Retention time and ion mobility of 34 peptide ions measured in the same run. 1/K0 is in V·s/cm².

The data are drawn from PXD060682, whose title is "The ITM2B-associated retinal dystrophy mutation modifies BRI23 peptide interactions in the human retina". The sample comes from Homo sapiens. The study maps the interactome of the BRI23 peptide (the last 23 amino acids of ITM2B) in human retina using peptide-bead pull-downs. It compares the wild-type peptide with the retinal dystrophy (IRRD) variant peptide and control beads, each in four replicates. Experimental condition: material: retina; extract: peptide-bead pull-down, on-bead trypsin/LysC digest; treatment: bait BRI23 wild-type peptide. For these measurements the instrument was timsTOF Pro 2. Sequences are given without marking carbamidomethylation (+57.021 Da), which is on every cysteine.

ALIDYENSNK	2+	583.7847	15.9	0.885
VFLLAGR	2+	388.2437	26.7	0.754
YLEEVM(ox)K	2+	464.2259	17.2	0.800
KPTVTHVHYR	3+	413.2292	5.6	0.749
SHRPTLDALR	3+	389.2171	11.7	0.759
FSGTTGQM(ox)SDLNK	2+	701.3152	14.7	0.967
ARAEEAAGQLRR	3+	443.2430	6.8	0.763
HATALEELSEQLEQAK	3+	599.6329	35.7	0.936
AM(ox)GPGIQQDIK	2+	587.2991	13.5	0.915
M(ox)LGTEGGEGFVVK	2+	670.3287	25.4	0.960
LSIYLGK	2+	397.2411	24.7	0.754
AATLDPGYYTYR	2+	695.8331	23.9	1.010
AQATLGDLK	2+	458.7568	14.9	0.813
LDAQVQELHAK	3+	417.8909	13.0	0.755
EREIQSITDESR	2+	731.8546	11.8	0.979
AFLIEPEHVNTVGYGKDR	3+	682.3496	25.1	0.946
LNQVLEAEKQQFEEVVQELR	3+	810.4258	42.1	1.047
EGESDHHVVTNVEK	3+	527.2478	6.9	0.853
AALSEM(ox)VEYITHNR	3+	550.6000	39.4	0.815
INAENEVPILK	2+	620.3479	26.2	0.935
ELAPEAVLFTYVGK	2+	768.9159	42.0	1.045
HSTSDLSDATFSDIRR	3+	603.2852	19.0	0.905
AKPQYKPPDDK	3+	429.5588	6.2	0.752
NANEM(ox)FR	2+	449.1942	12.4	0.786
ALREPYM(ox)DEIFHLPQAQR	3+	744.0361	34.9	0.931
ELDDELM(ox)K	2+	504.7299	13.3	0.840
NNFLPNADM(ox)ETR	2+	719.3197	24.0	0.975
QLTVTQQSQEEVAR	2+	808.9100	13.9	1.050
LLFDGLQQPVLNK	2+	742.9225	35.6	1.045
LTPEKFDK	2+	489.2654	9.7	0.858
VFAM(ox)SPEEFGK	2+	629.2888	20.4	0.929
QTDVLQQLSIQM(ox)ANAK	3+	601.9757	38.4	0.877
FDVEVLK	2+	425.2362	27.2	0.808
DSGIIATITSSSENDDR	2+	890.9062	30.5	1.096